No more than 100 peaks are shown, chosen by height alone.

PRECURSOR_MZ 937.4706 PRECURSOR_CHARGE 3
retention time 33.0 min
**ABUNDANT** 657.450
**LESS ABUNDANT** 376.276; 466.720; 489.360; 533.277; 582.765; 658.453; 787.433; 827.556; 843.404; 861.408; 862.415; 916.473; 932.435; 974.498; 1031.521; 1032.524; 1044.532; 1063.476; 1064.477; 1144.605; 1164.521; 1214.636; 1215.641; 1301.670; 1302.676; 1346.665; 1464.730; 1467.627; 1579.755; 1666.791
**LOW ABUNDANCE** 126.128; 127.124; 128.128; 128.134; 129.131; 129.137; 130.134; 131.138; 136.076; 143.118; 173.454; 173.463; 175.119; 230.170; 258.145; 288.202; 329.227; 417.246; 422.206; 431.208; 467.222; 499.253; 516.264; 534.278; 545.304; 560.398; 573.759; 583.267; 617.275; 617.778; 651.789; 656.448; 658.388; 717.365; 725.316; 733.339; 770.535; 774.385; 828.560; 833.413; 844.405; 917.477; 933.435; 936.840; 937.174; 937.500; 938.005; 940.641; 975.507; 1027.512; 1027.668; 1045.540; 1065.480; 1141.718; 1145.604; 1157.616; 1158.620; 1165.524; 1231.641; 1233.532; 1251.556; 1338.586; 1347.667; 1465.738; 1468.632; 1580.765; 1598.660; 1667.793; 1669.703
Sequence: (tmt)-SSEPSGSLGLSDYSGLQEELQELR
Assignment confidence: near certain, 99%
Next best: -
Mods: a TMT 6/10/11-plex tag on the N-terminus | Elemental formula: C116[13C]4H193N30[15N]O46 | Explained intensity: 52% | Cleavages seen: 20 of 23 | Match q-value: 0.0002 | Observed mass: 2809.390 Da | Stretches of unproven order: S1-E3, P4-S5
Fragment assignments: 126.128 tag reporter, 127.124 tag reporter, 128.128 tag reporter, 128.134 tag reporter, 129.131 tag reporter, 129.137 tag reporter, 130.134 tag reporter, 131.138 tag reporter, 136.076 immonium Y, 175.119 y1, 230.170 whole tag, 258.145 int GSL, 288.202 y2, 417.246 y3, 499.253 int PSGSLG, 533.277 b3, 534.278 b3 M+1, 545.304 y4, 658.388 y5, 717.365 b5, 774.385 b6, 787.433 y6, 843.404 b7-H2O, 844.405 b7-H2O M+1, 861.408 b7, 862.415 b7 M+1, 916.473 y7, 917.477 y7 M+1, 974.498 b8, 975.507 b8 M+1, 1027.512 y8-NH3, 1031.521 b9, 1032.524 b9 M+1, 1044.532 y8, 1045.540 y8 M+1, 1144.605 b10, 1145.604 b10 M+1, 1157.616 y9, 1158.620 y9 M+1, 1214.636 y10, 1215.641 y10 M+1, 1231.641 b11, 1301.670 y11, 1302.676 y11 M+1, 1346.665 b12, 1347.667 b12 M+1, 1464.730 y12, 1465.738 y12 M+1, 1579.755 y13, 1580.765 y13 M+1, 1666.791 y14, 1667.793 y14 M+1

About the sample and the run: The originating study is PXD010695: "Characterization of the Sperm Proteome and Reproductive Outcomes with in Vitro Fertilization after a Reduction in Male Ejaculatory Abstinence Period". The sample material stems from Homo sapiens. Sample details: material: sperm from semen; clinical group: normal. Digestion enzyme: trypsin. The mass spectrometer used was Orbitrap Fusion, with HCD as the fragmentation method.